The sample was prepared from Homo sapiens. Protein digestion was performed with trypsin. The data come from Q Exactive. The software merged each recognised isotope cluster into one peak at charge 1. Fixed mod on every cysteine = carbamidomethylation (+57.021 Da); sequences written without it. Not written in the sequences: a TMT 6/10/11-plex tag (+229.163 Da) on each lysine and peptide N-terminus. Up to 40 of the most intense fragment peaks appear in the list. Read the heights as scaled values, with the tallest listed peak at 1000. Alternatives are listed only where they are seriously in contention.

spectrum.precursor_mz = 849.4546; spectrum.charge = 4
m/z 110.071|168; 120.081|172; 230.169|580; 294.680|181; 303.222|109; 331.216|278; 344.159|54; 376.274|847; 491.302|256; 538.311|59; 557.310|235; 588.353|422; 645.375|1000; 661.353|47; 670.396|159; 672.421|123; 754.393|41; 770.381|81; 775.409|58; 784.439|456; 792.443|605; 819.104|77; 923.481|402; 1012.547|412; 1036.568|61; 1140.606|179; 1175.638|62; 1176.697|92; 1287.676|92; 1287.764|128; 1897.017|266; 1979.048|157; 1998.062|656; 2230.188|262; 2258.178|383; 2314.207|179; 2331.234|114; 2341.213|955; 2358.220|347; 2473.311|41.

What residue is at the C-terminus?
Residue: lysine (K).

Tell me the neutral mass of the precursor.
With 1.00728 as the proton mass, (m/z − 1.00728) × 4 = 3393.789 Da.

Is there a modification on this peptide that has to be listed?
No modifications to list.

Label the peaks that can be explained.
ion	m/z
immonium H	110.071
immonium F	120.081
whole tag	230.169
y3^2	294.680
a1	303.222
b1	331.216
y1	376.274
y2	491.302
b3	557.310
y3	588.353
y4	645.375
b4	670.396
b11^2	770.381
y5-NH3	775.409
b5	784.439
y5	792.443
y6	923.481
b7	1012.547
y7	1036.568
b8	1140.606
b9	1287.676
b12	1897.017
b13	1998.062
a15	2230.188
b15	2258.178
b16-H2O	2341.213

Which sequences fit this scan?
1. TPELNLDQFHDKTPYTIMFGPDK [almost certain]

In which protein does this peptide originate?
Calnexin (CANX, P27824), residues 171 to 193.

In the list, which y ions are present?
y1, y2, y3, y4, y5, y6 and y7.